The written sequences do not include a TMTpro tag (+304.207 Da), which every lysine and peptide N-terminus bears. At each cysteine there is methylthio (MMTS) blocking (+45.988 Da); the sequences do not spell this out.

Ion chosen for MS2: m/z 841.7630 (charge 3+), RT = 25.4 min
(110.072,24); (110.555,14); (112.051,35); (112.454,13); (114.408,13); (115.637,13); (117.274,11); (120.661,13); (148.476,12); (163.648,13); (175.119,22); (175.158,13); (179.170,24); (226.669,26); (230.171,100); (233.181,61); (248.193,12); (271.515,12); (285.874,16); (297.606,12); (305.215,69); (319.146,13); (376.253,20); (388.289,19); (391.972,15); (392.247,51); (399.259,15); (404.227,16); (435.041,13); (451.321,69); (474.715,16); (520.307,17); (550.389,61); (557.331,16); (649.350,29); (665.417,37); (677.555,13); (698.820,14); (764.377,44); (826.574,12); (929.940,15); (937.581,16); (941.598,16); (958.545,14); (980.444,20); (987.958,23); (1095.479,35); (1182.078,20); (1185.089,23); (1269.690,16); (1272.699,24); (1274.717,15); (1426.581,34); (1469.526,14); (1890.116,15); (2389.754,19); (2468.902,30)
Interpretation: SQEDSEDSEDKDVK
Probability correct: 99%
Modifications: only the fixed ones
Precursor error: -5.3 ppm
Explained intensity: 35%
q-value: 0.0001
Cleavage: one end was not made by the enzyme
Residues the ladder does not order: S5-E6, S8-D10
Fragment assignments: {"intact tag": 305.215, "b1": 392.247, "y1": 451.321, "b2": 520.307, "y2": 550.389, "b3": 649.350, "y3": 665.417, "b4": 764.377, "b11^2+": 929.940, "b6": 980.444, "b7": 1095.479, "b10": 1426.581}

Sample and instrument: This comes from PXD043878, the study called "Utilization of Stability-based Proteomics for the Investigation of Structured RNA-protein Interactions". Material from Homo sapiens was analysed. Recorded for this sample: strain: LNCaP; material: nuclear lysate. Protein digestion was performed with trypsin. The mass spectrometer used was Orbitrap Exploris 480, with HCD as the fragmentation method.